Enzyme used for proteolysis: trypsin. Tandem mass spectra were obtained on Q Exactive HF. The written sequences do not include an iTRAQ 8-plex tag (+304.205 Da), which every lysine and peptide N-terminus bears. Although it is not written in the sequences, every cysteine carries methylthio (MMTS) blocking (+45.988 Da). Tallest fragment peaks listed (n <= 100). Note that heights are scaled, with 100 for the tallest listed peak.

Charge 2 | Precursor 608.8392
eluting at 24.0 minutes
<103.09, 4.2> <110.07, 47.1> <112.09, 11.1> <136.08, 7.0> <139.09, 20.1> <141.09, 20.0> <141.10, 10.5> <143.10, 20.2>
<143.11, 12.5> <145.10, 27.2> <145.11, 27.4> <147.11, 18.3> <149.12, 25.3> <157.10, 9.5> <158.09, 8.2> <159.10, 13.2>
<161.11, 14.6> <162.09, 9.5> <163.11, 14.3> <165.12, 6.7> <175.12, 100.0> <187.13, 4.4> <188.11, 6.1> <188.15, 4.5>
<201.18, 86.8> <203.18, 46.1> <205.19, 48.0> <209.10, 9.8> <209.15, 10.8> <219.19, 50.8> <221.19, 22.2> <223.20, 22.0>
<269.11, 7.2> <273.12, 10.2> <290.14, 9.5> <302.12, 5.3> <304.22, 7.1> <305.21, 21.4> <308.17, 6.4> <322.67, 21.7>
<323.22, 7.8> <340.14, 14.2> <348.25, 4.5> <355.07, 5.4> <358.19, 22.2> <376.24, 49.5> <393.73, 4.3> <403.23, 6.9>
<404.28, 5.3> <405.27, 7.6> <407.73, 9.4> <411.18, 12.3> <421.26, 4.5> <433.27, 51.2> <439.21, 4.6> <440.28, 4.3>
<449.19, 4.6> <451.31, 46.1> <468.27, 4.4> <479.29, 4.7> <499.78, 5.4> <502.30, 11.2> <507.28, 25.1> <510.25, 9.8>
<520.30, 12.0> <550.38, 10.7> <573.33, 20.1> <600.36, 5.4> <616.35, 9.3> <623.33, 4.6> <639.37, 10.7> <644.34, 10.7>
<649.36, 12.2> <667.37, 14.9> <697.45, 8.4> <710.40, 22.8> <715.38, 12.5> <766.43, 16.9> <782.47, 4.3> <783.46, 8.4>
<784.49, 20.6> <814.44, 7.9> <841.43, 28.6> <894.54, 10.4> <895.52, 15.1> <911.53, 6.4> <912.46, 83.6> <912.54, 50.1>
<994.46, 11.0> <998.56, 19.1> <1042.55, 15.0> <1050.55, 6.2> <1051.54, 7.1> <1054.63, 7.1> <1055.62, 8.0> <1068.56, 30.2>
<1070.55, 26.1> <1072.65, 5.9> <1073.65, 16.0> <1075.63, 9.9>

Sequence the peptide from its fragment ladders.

From precursor m/z 608.8392 and charge 2+, the neutral mass comes to 1215.664 Da.

Series: y; read from: C-terminus; start: water plus a proton (19.018):
y1 175.12: +156.10 = R
y2 290.14: +115.02 = D
y3 403.23: +113.09 = L/I
y4 502.30: +99.07 = V
y5 573.33: +71.03 = A
y6 710.40: +137.07 = H
y7 841.43: +131.03 = M
What is left from the last y ion to MH+: 375.24 = A with the terminal +304.21

Beginning at a proton (1.007), read the b ions from the N-terminus:
b1 376.24: +375.23 = A with the terminal +304.21
b2 507.28: +131.04 = M
b3 644.34: +137.06 = H
b4 715.38: +71.04 = A
b5 814.44: +99.06 = V
b7 1042.55: +228.11 = a gap (could be D + L/I, or E + V, or M + P, in either order)
End of the b ladder to MH+ - H2O: 156.11 = R

The matching peptide is AMHAVIDR; 1215.670 Da is its calculated mass. The masses do not tell L from I, so that choice is not read from the ladders.

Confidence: very strong, 98%
Marked peaks: 110.07 immonium H, 112.09 immonium R-NH3, 158.09 y1-NH3+, 175.12 y1+, 273.12 y2-NH3+, 290.14 y2+, 305.21 intact tag, 308.17 internal HAV, 340.14 internal MHA, 348.25 a1+, 358.19 b4++, 376.24 b1+, 403.23 y3+, 407.73 b5++, 439.21 internal MHAV, 479.29 a2+, 502.30 y4+, 507.28 b2+, 573.33 y5+, 616.35 a3+, 644.34 b3+, 710.40 y6+, 715.38 b4+, 814.44 b5+, 841.43 y7+, 1042.55 b7+